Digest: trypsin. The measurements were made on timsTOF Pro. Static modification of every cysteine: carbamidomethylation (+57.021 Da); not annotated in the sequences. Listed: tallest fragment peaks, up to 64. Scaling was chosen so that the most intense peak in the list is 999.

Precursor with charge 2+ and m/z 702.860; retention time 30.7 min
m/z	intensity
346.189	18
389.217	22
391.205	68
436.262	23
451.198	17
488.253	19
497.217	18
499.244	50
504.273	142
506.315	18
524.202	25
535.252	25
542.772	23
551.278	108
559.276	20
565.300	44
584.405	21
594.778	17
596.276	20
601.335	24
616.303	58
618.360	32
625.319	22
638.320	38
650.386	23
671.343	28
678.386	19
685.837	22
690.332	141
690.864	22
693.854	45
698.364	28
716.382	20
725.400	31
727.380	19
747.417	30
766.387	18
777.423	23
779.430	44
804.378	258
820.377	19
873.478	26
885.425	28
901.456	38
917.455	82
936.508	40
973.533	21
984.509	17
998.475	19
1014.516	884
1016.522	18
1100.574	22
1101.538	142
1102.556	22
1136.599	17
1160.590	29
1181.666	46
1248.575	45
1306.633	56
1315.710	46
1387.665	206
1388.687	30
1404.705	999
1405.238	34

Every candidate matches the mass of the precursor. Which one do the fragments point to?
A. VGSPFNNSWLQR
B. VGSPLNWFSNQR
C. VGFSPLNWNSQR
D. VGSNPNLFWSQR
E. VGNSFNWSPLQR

C. The number of matched b and y ions is 2 for A, 1 for B, 10 for C, 0 for D and 0 for E.

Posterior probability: 0.99
Assigned peaks:
b4+: 391.205
b5+: 488.253
y8-NH3++: 499.244
y9-NH3++: 542.772
y9++: 551.278
b6+: 601.335
y10-NH3++: 616.303
y5+: 690.332
precursor-H2O++: 693.854
b7-NH3+: 698.364
y6+: 804.378
b8+: 901.456
y7+: 917.455
b9-NH3+: 998.475
y8+: 1014.516
y9+: 1101.538
precursor+: 1404.705